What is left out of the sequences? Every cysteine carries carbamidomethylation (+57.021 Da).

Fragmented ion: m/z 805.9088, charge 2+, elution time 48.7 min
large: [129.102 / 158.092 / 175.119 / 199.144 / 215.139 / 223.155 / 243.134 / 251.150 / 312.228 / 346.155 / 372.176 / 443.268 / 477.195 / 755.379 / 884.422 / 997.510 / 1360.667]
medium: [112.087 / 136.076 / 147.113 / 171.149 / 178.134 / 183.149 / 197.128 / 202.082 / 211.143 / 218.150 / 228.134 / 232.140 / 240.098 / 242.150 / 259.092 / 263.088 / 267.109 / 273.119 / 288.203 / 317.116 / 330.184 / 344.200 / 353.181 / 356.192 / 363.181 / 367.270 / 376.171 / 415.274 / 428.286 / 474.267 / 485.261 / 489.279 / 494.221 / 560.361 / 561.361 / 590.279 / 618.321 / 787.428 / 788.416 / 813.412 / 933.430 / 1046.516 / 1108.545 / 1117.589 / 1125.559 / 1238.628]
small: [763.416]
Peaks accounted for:
y1 175.12
y4 474.27
y8 933.43
y9 1046.52
y12 1360.67
b2 251.15
y1-NH3 158.09
a2 223.16
immonium R-NH3 112.09
Putative peptide: HLSNILSNEEGIER [strong]
Molecular formula: C67H111N21O25
Monoisotopic mass: 1609.8060 Da
Precursor mass error: -1.8 ppm
Bond coverage: 5 of 13
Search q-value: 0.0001
Source protein: ATP-dependent permease PDR12 (PDR12, Q02785)
Taxon: Saccharomyces cerevisiae
Measured neutral mass: 1609.803 Da
Probably mixed in: LEELQIEHENLSR (2+), giving b2 243.13, b3 372.18, b4 485.26, y4 489.28, y5 618.32, y6 755.38, y7 884.42, y8 997.51, y9 1125.56

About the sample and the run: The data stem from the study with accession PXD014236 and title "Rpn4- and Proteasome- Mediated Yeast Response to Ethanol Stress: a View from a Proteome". The sample material stems from Saccharomyces cerevisiae. Digestion protease: trypsin. Spectra from Q Exactive HF.